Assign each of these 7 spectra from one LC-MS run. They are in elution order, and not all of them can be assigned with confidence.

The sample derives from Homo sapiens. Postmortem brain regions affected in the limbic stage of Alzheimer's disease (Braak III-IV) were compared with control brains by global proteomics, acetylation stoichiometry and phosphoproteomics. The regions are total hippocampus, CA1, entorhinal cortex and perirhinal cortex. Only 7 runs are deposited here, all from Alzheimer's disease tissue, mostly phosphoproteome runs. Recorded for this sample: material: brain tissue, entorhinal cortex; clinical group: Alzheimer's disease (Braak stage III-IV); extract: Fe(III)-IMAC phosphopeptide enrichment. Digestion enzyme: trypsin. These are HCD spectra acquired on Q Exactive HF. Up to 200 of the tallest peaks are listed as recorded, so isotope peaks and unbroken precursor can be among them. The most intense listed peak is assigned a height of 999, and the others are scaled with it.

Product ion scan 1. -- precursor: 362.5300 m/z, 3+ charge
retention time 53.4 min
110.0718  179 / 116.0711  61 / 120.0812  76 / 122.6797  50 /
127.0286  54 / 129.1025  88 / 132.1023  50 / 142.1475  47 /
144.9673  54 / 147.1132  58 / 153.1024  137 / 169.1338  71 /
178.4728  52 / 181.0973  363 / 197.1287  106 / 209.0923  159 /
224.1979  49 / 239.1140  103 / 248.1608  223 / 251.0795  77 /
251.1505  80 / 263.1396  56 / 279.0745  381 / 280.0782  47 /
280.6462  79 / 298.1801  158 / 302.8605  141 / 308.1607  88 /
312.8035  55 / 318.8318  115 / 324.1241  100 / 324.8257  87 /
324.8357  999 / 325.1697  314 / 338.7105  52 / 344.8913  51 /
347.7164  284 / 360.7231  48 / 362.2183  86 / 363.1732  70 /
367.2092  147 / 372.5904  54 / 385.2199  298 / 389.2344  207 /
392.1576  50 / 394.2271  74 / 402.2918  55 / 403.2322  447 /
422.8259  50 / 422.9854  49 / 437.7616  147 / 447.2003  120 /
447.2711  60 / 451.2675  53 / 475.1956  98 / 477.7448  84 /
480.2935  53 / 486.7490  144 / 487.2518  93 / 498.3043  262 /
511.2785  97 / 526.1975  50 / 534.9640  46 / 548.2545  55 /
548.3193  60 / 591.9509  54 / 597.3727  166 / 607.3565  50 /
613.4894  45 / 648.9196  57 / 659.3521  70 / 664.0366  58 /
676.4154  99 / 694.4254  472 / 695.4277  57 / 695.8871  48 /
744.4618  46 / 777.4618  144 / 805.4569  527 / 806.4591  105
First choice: IPT(ph)PVIHTK (prob. 0.99)
Chemical formula: C47H81N12O15P | Intensity explained: 49% | Protein: Creatine kinase U-type, mitochondrial (CKMT1A, P12532) | Neutral mass: 1084.568 Da
Assignments:
- y8^3, 324.8357
- y6, 694.4254
- y8^3 13C, 325.1697
- y3, 385.2199
- y6^2, 347.7164
- y4, 498.3043
- y2, 248.1608
- y7-H3PO4^2, 389.2344
- immonium H, 110.0718
- y5, 597.3727
- y3-H2O, 367.2092
- y8-H3PO4^2, 437.7616
- y7-H3PO4, 777.4618
- y8^2, 486.7490
- y6-H2O, 676.4154
- int(PT(ph)PV), 475.1956
- y8^2 13C, 487.2518
- y1-H2O, 129.1025
- y8-H2O^2, 477.7448
- y2-NH3^2, 116.0711
- int(PVIH), 447.2711
- int(PVIHT), 548.3193
- y1, 147.1132
- y6 13C, 695.4277
- y4-H2O, 480.2935
- int(VIHT), 451.2675
- y6-H2O^2, 338.7105
- b3, 392.1576

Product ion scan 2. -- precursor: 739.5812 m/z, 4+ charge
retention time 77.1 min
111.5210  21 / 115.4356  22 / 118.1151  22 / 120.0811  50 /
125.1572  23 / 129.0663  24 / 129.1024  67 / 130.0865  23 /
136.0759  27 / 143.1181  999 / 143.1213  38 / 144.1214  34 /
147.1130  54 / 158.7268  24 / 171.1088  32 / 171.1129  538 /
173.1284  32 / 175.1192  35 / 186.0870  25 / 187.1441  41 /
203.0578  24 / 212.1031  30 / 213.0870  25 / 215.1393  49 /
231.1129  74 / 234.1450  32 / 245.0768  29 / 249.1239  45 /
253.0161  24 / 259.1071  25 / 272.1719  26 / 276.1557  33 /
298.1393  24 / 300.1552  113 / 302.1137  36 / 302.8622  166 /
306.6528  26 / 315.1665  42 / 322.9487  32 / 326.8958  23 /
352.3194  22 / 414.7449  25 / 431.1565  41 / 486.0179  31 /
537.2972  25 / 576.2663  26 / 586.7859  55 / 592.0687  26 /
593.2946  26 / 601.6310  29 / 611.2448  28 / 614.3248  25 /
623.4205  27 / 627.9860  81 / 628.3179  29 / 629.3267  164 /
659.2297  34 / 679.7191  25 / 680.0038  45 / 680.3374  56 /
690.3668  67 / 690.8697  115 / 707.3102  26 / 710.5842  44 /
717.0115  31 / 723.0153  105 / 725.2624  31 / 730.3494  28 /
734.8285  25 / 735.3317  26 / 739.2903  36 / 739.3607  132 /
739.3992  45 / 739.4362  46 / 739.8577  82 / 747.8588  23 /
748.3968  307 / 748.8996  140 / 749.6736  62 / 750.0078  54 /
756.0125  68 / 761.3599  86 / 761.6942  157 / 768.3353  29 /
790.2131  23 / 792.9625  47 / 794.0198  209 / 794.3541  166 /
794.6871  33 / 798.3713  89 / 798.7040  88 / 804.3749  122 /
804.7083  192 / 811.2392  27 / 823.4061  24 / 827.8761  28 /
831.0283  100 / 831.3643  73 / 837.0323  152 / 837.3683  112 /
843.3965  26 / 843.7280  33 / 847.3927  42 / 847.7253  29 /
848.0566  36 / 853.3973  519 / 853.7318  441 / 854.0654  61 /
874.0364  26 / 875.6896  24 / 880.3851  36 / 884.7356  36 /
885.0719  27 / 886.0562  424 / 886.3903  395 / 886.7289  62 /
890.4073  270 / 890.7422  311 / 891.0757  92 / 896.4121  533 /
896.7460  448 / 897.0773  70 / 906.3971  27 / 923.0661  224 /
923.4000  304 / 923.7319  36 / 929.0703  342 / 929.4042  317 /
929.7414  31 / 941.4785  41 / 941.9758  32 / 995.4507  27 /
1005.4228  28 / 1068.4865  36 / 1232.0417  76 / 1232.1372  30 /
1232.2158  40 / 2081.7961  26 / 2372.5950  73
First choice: GIEFEDESS(ph)DRDARPALETQPQQEK (prob. 0.45); GIEFEDES(ph)SDRDARPALETQPQQEK (prob. 0.45)
Too few site-determining ions to place the modification firmly.
Protein: Soluble lamin-associated protein of 75 kDa (FAM169A, Q9Y6X4) | Neutral mass: 2954.296 Da
Assignments, taking the likeliest candidate:
- a2, 143.1181
- b2, 171.1129
- y22^3, 886.0562
- y22^3 13C, 886.3903
- y23^3, 929.0703
- y23^3 13C, 929.4042
- y13^2, 748.3968
- y20^3, 794.0198
- y20^3 13C, 794.3541
- y5, 629.3267
- y21^3, 837.0323
- y13^2 13C, 748.8996
- b3, 300.1552
- y21^3 13C, 837.3683
- y16^3, 627.9860
- y1-H2O, 129.1024
- y22^3 13C2, 886.7289
- y1, 147.1130
- immonium F, 120.0811
- y5^2, 315.1665
- y16^2, 941.4785
- y18^2, 1068.4865
- a2 13C, 144.1214
- y2, 276.1557
- y20^3 13C2, 794.6871
- y16^2 13C, 941.9758
- y23^3 13C2, 929.7414
- int(ED), 245.0768
- y16^3 13C, 628.3179
- precursor-NH3^4, 735.3317
- y5-NH3^2, 306.6528
- b5, 576.2663
- y1-NH3, 130.0865

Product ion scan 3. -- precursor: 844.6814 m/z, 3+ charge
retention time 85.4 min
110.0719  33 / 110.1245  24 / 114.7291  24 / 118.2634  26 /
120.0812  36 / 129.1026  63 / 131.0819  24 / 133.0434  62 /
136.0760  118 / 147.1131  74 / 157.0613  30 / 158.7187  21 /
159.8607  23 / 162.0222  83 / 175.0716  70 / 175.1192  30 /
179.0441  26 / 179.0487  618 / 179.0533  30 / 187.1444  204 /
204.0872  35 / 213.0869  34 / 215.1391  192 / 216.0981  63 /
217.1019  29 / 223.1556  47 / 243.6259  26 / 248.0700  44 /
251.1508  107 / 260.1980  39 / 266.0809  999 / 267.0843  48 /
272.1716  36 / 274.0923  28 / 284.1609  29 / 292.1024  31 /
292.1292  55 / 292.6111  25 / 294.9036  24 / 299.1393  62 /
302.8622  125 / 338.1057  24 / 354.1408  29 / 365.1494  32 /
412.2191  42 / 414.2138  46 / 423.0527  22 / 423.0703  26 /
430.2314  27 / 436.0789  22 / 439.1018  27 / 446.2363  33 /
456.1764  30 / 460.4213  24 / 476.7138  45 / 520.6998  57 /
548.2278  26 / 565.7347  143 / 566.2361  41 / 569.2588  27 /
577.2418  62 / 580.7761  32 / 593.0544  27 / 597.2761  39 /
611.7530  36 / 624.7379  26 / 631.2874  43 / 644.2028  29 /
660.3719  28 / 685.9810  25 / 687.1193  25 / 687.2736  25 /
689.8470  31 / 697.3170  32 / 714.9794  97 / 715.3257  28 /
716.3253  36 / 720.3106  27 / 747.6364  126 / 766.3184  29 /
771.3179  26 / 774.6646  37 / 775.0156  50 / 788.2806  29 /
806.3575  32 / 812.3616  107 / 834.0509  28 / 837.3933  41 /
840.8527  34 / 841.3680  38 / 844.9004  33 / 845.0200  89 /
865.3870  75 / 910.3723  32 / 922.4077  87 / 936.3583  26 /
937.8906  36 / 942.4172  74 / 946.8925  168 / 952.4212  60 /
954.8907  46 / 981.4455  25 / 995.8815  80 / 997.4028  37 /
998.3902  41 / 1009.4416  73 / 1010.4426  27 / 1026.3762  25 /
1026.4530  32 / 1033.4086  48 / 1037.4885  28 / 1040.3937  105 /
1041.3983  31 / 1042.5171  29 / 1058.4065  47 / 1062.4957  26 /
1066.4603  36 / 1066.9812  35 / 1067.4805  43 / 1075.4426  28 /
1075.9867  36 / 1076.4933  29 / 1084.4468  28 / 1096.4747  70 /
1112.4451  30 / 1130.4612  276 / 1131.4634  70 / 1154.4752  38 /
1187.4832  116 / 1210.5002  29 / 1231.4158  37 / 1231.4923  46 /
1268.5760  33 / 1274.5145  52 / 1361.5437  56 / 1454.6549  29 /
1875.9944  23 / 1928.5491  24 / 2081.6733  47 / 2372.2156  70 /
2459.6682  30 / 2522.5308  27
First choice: TLSQSS(ph)ESGTLSSGPPGHTM(ox)EVSC(cam) (prob. 0.35); TLSQS(ph)SESGTLSSGPPGHTM(ox)EVSC(cam) (prob. 0.30); TLSQSSES(ph)GTLSSGPPGHTM(ox)EVSC(cam) (prob. 0.25); TLSQSSESGT(ph)LSSGPPGHTM(ox)EVSC(cam) (prob. 0.05)
Too few site-determining ions to place the modification firmly.
Protein: Protein NDRG2 (NDRG2, Q9UN36) | Neutral mass: 2531.022 Da
Assignments, taking the likeliest candidate:
- y2, 266.0809
- y1, 179.0487
- y10, 1130.4612
- a2, 187.1444
- b2, 215.1391
- y10^2, 565.7347
- y11, 1187.4832
- b10-H2O, 1040.3937
- y10 13C, 1131.4634
- int(SS), 175.0716
- int(SQ), 216.0981
- immonium C(cam), 133.0434
- y13, 1361.5437
- y12, 1274.5145
- y2 13C, 267.0843
- y9, 1033.4086
- b10, 1058.4065
- y2-H2O, 248.0700
- b4-H2O, 412.2191
- y10^2 13C, 566.2361
- b19-NH3^2, 937.8906
- y10-CH4SO, 1066.4603
- immonium H, 110.0719
- y3, 365.1494
- b10-H2O 13C, 1041.3983
- int(SS-H2O), 157.0613
- y10-H2O, 1112.4451
- b3-H2O, 284.1609
- b21-H2O^2, 1075.4426
- b7-H3PO4, 715.3257
- b21^2, 1084.4468
- b4, 430.2314
- y8, 936.3583

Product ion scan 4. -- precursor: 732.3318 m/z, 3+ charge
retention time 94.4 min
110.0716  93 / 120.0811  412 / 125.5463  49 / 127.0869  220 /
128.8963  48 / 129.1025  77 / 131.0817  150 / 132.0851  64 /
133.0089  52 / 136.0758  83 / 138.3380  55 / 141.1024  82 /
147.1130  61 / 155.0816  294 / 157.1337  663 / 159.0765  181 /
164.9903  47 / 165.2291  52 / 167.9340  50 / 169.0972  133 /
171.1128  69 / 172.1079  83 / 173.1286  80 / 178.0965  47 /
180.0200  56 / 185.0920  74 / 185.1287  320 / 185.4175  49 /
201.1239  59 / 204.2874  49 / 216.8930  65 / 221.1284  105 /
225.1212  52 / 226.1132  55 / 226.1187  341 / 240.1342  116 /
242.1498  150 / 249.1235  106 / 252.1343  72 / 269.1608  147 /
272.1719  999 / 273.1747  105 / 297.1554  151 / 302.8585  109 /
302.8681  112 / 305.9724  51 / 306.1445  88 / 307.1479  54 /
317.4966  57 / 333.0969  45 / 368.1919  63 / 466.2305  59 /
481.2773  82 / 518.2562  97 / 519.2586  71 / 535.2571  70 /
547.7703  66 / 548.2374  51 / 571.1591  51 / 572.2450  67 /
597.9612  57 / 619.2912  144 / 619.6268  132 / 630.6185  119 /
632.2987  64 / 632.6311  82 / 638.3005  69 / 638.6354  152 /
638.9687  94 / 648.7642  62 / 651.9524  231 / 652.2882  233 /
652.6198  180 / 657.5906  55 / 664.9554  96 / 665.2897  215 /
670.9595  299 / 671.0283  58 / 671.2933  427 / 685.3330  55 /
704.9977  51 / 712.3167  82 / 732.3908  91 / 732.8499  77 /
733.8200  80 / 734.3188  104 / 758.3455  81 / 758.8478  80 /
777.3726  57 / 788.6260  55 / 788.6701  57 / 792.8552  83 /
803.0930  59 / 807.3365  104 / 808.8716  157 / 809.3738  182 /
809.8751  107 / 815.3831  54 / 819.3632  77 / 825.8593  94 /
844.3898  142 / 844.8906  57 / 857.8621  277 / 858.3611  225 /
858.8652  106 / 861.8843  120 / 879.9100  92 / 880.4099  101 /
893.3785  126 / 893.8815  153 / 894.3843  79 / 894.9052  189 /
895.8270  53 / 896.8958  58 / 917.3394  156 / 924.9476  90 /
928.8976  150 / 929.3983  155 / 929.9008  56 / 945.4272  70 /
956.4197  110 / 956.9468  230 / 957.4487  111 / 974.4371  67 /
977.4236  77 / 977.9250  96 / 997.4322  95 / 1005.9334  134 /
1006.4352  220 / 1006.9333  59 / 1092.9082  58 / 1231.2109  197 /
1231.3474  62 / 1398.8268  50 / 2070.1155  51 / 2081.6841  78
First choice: ALGPAATM(ox)AVELHYEEGS(ph)PR (prob. 0.99)
Chemical formula: C91H144N25O34PS | Intensity explained: 53% | Protein: Phospholipid transfer protein C2CD2L (C2CD2L, O14523) | Neutral mass: 2193.974 Da
Assignments:
- y2, 272.1719
- a2, 157.1337
- y18^3 13C, 671.2933
- int(GPA), 226.1187
- b2, 185.1287
- y18^3, 670.9595
- y14^2, 857.8621
- y17^3 13C, 652.2882
- y17^3, 651.9524
- y18-H3PO4^2, 956.9468
- y14^2 13C, 858.3611
- y18^2 13C, 1006.4352
- y14-H3PO4^2 13C, 809.3738
- y17^3 13C2, 652.6198
- y14-H3PO4^2, 808.8716
- y7, 917.3394
- y16^2 13C, 929.3983
- y15^2 13C, 893.8815
- int(GPAA), 297.1554
- y16^2, 928.8976
- b3, 242.1498
- y15-H3PO4^2, 844.3898
- y18^2, 1005.9334
- y15^2, 893.3785
- int(PAA), 240.1342
- y18-H3PO4^2 13C, 957.4487
- y8-H3PO4, 956.4197
- y14-H3PO4^2 13C2, 809.8751
- y14^2 13C2, 858.8652
- y2 13C, 273.1747
- y13^2, 807.3365
- y16-H3PO4^2 13C, 880.4099
- y17^2 13C, 977.9250
- y14-CH4SO^2, 825.8593
- immonium H, 110.0716
- y16-H3PO4^2, 879.9100
- immonium Y, 136.0758
- b6, 481.2773
- y13-H3PO4^2, 758.3455
- y13-H3PO4^2 13C, 758.8478
- y15^2 13C2, 894.3843
- y7-H3PO4, 819.3632
- y17^2, 977.4236
- y17-CH4SO^2, 945.4272
- y9-H3PO4^2, 535.2571
- y10^2, 648.7642
- y18^2 13C2, 1006.9333
- y16-CH4SO^2, 896.8958
- y15-H3PO4^2 13C, 844.8906
- y16^2 13C2, 929.9008

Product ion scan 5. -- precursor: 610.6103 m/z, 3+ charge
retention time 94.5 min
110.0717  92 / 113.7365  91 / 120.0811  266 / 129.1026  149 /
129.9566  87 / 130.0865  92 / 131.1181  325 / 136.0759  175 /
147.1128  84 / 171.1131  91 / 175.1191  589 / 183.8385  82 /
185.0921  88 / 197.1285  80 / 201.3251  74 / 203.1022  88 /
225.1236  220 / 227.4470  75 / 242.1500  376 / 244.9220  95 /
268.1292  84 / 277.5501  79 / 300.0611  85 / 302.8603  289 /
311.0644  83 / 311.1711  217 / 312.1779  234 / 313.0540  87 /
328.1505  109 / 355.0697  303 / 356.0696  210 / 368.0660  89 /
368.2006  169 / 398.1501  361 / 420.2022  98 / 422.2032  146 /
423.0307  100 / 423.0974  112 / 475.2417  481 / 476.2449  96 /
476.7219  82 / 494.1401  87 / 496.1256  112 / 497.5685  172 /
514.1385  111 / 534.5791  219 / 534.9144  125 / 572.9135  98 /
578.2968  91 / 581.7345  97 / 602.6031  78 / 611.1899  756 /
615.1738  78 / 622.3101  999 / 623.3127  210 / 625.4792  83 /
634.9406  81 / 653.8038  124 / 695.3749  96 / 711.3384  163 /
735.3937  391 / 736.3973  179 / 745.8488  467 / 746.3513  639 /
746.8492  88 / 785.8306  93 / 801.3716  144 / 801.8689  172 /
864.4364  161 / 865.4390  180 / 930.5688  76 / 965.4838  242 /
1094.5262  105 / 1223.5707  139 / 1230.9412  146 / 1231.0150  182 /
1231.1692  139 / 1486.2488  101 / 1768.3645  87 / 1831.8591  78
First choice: IQS(ph)PTEETEIFYHR (prob. 0.98)
Chemical formula: C78H117N20O29P | Intensity explained: 50% | Protein: Sideroflexin-4 (SFXN4, Q6P4A7) | Neutral mass: 1828.809 Da
Assignments:
- y4, 622.3101
- y12-H3PO4^2 13C, 746.3513
- y1, 175.1191
- y3, 475.2417
- y12-H3PO4^2, 745.8488
- y5, 735.3937
- b2, 242.1500
- immonium F, 120.0811
- y7, 965.4838
- y2, 312.1779
- b2-NH3, 225.1236
- b3-H3PO4, 311.1711
- y4 13C, 623.3127
- y5 13C, 736.3973
- immonium Y, 136.0759
- y5^2, 368.2006
- y11^2, 711.3384
- y6, 864.4364
- y9, 1223.5707
- y10-H2O^2, 653.8038
- int(PTE), 328.1505
- y8, 1094.5262
- y13^3, 572.9135
- y3 13C, 476.2449
- y12-H2O^2, 785.8306
- immonium H, 110.0717
- y12-H3PO4^2 13C2, 746.8492

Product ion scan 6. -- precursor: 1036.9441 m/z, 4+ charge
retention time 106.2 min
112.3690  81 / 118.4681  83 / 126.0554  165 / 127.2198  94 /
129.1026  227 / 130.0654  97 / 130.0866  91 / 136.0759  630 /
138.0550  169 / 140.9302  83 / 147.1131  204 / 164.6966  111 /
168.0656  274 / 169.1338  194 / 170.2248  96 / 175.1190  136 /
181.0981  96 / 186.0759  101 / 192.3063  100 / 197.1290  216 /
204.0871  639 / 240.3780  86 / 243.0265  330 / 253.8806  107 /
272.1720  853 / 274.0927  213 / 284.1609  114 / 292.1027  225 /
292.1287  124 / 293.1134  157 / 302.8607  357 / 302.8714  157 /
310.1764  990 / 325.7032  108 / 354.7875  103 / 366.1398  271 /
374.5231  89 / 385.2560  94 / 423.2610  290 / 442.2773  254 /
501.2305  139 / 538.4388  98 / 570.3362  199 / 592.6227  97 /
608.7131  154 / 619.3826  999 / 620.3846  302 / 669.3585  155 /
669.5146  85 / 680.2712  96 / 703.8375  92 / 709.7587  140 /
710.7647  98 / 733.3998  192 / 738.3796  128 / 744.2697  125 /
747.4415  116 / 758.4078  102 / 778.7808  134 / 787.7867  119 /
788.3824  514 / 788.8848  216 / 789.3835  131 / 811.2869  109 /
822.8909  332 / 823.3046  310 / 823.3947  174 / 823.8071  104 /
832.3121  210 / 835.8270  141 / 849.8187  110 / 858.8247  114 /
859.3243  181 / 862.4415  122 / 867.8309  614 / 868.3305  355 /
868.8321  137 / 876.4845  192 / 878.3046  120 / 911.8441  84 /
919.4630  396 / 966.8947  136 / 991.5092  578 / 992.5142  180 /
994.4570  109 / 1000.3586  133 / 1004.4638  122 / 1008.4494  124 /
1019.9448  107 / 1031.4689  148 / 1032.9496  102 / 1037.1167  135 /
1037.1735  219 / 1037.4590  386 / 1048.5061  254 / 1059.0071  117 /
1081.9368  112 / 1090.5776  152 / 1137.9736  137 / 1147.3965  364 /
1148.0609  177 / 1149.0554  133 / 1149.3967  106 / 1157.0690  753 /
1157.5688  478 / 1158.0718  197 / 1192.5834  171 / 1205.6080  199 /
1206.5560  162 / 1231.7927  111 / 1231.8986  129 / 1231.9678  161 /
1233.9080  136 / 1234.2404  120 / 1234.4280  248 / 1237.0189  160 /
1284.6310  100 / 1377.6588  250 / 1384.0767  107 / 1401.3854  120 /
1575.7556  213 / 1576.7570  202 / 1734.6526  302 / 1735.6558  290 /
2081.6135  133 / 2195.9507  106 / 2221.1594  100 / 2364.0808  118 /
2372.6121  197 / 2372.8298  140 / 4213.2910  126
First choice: IC(cam)DGHGC(cam)EAM(ox)SPSSSAAPVSSGLQS(ph)PTGDDVDEQPVIYK (prob. 0.98)
Chemical formula: C167H263N46O69PS3 | Intensity explained: 51% | Protein: Ankyrin-2 (ANK2, Q01484) | Neutral mass: 4143.747 Da
Assignments:
- y5, 619.3826
- y2, 310.1764
- y22-H3PO4^2, 1157.0690
- immonium Y, 136.0759
- b17^2, 867.8309
- y8, 991.5092
- y14^2, 788.3824
- y22-H3PO4^2 13C, 1157.5688
- b10, 1147.3965
- b17^2 13C, 868.3305
- y15-H3PO4^2, 822.8909
- b16-H2O^2, 823.3046
- y5 13C, 620.3846
- b17, 1734.6526
- b17 13C, 1735.6558
- y3, 423.2610
- y12, 1377.6588
- b11, 1234.4280
- y1-H2O, 129.1026
- int(PV), 197.1290
- y14^2 13C, 788.8848
- y14, 1575.7556
- b16^2, 832.3121
- y1, 147.1131
- y14 13C, 1576.7570
- y10, 1205.6080
- y22-H3PO4^2 13C2, 1158.0718
- int(PV-CO), 169.1338
- y7, 876.4845
- b17-H2O^2 13C, 859.3243
- y8 13C, 992.5142
- y15-H3PO4^2 13C, 823.3947
- y23-H3PO4^2, 1192.5834
- b11-H2O^2, 608.7131
- y9, 1090.5776
- b13^2, 709.7587
- int(PSSSAA), 501.2305
- b17^2 13C2, 868.8321
- b23^2, 1137.9736
- b9, 1000.3586
- y14^2 13C2, 789.3835
- b14-H2O^2, 744.2697
- b15-H2O^2, 787.7867
- y20-H3PO4^2, 1059.0071
- y6, 747.4415
- int(PVS), 284.1609
- b17-H2O^2, 858.8247
- b16-H2O^2 13C, 823.8071
- y1-NH3, 130.0866

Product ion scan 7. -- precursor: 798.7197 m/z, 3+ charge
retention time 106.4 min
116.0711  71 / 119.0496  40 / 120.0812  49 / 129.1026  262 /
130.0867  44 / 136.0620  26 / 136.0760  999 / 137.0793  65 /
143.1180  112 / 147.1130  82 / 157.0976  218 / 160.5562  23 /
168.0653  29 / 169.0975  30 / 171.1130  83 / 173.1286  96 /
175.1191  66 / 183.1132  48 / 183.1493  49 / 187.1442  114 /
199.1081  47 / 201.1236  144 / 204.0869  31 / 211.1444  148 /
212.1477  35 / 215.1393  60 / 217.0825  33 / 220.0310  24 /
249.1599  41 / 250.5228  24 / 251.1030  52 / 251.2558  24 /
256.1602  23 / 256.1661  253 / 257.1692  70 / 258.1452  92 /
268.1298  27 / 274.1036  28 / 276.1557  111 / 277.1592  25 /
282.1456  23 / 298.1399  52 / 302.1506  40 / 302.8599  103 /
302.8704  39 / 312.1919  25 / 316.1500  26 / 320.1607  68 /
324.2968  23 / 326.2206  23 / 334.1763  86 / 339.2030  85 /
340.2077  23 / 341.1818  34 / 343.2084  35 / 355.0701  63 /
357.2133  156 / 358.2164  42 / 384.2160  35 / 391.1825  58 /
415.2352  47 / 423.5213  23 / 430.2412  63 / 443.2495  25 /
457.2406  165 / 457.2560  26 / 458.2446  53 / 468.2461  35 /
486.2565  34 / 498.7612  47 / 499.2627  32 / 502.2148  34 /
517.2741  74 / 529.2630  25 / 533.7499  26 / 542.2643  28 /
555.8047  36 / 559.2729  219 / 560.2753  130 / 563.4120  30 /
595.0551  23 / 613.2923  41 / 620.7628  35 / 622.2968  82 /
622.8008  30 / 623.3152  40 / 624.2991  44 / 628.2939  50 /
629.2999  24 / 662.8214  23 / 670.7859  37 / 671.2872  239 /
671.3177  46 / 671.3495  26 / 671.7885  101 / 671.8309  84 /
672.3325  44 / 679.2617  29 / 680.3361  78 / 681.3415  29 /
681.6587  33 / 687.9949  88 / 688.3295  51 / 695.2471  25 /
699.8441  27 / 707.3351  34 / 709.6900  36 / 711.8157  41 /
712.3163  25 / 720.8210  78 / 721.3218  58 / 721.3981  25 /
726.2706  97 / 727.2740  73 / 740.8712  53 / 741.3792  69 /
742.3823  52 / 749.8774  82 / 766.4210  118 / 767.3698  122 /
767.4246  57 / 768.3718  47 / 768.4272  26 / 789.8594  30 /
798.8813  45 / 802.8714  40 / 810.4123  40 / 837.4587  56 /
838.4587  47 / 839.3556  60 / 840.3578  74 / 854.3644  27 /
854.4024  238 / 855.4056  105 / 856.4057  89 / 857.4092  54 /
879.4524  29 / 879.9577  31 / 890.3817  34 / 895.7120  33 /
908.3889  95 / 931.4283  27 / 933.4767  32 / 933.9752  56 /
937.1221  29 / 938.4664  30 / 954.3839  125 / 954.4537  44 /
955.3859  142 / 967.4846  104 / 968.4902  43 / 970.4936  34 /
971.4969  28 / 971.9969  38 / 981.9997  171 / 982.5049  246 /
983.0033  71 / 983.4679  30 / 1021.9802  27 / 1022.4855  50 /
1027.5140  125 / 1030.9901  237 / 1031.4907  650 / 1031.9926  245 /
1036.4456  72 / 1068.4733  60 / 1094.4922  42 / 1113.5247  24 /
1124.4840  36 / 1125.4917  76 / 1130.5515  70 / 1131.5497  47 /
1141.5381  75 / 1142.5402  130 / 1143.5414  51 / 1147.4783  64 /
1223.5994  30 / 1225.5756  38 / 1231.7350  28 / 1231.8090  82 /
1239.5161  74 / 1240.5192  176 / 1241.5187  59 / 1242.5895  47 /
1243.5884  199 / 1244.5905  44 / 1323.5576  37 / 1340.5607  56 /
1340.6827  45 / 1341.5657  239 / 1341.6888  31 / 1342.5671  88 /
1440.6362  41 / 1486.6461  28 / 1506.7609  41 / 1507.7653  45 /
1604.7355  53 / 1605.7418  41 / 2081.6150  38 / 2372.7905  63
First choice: GLYPGSSKPS(ph)PIYISSYSSPAR (prob. 0.98)
Chemical formula: C105H161N26O36P | Intensity explained: 28% | Protein: Plakophilin-4 (PKP4, Q99569) | Neutral mass: 2393.137 Da
Assignments:
- immonium Y, 136.0760
- y19-H3PO4^2 13C, 982.5049
- y8, 854.4024
- y19^2, 1030.9901
- y19-H3PO4^2, 981.9997
- int(PGSSK), 457.2406
- y7, 767.3698
- a2, 143.1180
- y8 13C, 855.4056
- y9, 967.4846
- y8 13C2, 856.4057
- b3, 334.1763
- b2, 171.1130
- y6, 680.3361
- y5, 517.2741
- b10-H2O, 1036.4456
- y19-H3PO4^2 13C2, 983.0033
- y10, 1130.5515
- y1, 175.1191
- immonium Y 13C, 137.0793
- y4, 430.2412
- b18-H3PO4^2, 933.9752
- y8 13C3, 857.4092
- y14, 1604.7355
- int(PGSSK) 13C, 458.2446
- y19-H2O^2 13C, 1022.4855
- y10 13C, 1131.5497
- y7 13C, 768.3718
- y12, 1340.6827
- y14-H3PO4 13C, 1507.7653
- y9 13C, 968.4902
- y14 13C, 1605.7418
- y14-H3PO4, 1506.7609
- y14^2, 802.8714
- y3, 343.2084
- y18-H3PO4^2, 933.4767
- y12 13C, 1341.6888
- y6 13C, 681.3415
- y19-H2O^2, 1021.9802
- y10-NH3, 1113.5247